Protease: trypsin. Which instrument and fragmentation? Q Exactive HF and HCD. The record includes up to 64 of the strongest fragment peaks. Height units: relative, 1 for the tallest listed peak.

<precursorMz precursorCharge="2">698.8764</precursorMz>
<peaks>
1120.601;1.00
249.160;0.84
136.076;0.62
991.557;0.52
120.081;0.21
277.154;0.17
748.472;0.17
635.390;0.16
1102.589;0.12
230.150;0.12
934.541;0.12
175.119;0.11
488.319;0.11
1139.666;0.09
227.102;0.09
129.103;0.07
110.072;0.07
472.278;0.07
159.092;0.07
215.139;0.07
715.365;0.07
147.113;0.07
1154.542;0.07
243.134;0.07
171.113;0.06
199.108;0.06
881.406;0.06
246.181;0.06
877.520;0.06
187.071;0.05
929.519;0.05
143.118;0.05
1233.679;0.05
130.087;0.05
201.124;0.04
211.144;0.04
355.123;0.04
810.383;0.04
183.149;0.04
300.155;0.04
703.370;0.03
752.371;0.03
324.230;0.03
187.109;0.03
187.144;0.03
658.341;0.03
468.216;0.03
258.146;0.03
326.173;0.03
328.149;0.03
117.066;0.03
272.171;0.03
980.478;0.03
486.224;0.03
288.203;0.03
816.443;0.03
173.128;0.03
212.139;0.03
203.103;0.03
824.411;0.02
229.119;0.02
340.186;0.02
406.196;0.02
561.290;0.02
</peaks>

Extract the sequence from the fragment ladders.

With m/z 698.8764 and charge 2+, the precursor has a neutral mass of 1395.738 Da.

Reading from the C-terminal end, the y series starts at water plus a proton (19.018):
y1 175.119: +156.101 = R
y2 288.203: +113.084 = L/I
y4 488.319: +200.116 = a mass that would fit L/I + S, or T + V
y5 635.390: +147.071 = F
y6 748.472: +113.082 = L/I
y7 877.520: +129.048 = E
y8 934.541: +57.021 = G
y9 991.557: +57.016 = G
y10 1120.601: +129.044 = E
y11 1233.679: +113.078 = L/I
From the end of the y ladder to the whole peptide (MH+): 163.07 = Y

From the N-terminus, the b series, with one proton (1.007) as its origin:
b2 277.154: +276.147 = a mass that would fit L/I + Y
b3 406.196: +129.042 = E

That gives YLEGGELF[200.116]LR; these steps do not settle the rest. Any L could be I.

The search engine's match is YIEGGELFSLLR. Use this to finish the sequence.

SL accounts for the 200.116 gap (calc. 200.116).
The peptide's calculated mass is 1395.740 Da.

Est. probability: 99%
What each peak is: 120.081 F immonium | 136.076 Y immonium | 173.128 SL-CO internal | 175.119 y1 | 187.071 EG internal | 201.124 SL internal | 215.139 IE-CO internal | 243.134 IE internal | 249.160 a2 | 277.154 b2 | 288.203 y2 | 300.155 IEG internal | 406.196 b3 | 488.319 y4 | 635.390 y5 | 748.472 y6 | 877.520 y7 | 934.541 y8 | 991.557 y9 | 1102.589 y10-H2O | 1120.601 y10 | 1233.679 y11